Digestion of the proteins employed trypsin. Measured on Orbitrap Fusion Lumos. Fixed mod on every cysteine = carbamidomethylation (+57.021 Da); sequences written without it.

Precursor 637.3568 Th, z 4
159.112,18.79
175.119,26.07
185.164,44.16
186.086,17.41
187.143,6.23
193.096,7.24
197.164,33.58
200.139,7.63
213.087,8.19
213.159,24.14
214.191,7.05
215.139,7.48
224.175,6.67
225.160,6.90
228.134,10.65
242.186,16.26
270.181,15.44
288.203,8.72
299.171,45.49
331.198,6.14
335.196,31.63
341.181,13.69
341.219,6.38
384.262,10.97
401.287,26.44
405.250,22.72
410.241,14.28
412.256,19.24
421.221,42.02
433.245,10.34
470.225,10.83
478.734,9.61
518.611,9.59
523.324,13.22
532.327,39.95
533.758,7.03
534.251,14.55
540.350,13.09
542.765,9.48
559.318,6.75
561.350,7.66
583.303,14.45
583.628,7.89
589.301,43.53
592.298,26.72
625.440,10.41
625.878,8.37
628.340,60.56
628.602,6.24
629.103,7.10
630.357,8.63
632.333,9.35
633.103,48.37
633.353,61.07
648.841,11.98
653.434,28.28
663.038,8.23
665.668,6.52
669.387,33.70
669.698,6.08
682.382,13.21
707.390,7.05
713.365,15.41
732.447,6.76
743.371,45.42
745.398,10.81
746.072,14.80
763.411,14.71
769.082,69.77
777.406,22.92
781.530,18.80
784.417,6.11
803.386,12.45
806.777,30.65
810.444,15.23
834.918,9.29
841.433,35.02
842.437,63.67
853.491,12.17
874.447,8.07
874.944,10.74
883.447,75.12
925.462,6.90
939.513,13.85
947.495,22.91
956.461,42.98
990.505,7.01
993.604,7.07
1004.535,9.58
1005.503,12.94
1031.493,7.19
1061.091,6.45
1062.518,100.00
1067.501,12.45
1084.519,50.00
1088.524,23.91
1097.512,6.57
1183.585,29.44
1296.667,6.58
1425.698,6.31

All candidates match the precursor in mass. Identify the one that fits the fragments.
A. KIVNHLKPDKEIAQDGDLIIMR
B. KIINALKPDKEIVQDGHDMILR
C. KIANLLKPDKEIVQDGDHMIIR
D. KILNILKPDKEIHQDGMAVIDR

Selected: C, KIANLLKPDKEIVQDGDHMIIR. Count the b and y ions that match: 5 for A, 34 for B, 39 for C and 5 for D.

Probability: 0.99
Matched peaks:
y1 175.12
y2 288.20
y3 401.29
y4 532.33
y5 669.39
y5^2 335.20
y6 784.42
y7 841.43
y7^2 421.22
y8 956.46
y8^2 478.73
y9 1084.52
y9^2 542.77
y10 1183.59
y10^2 592.30
y11 1296.67
y11^2 648.84
y12 1425.70
y12^2 713.37
y13^2 777.41
y13^3 518.61
y14^2 834.92
y15^2 883.45
y15^3 589.30
y16^2 947.50
y17^3 669.70
y18^3 707.39
y19^3 745.40
y20^3 769.08
y21^3 806.78
b2 242.19
b5 540.35
b6 653.43
b7 781.53
b9 993.60
b10^2 561.35
b11^2 625.88
b15^2 853.49
b17^2 939.51
y3-NH3 384.26
y8-NH3^2 470.23
y9-NH3 1067.50
y9-H2O^2 533.76
y9-NH3^2 534.25
y15-H2O^2 874.45
y15-NH3^2 874.94
b2-H2O 224.18
b2-NH3 225.16
b4-NH3 410.24
b5-NH3 523.32
a2 214.19
a6 625.44
prec-NH3^4 633.10
int AN 186.09
int NL-CO 200.14
int PD 213.09
int NL 228.13
int IAN 299.17
int KPD 341.18
int NLL 341.22
int IANL 412.26
prec-NH3^4 iso1 633.35
Another precursor seems to contribute: VLGYVDPVEAGR (2+, m/z 637.84): b2 213.16, b3 270.18, b4 433.25, y6 628.34, y7 743.37, y8 842.44, y9 1005.50, y10 1062.52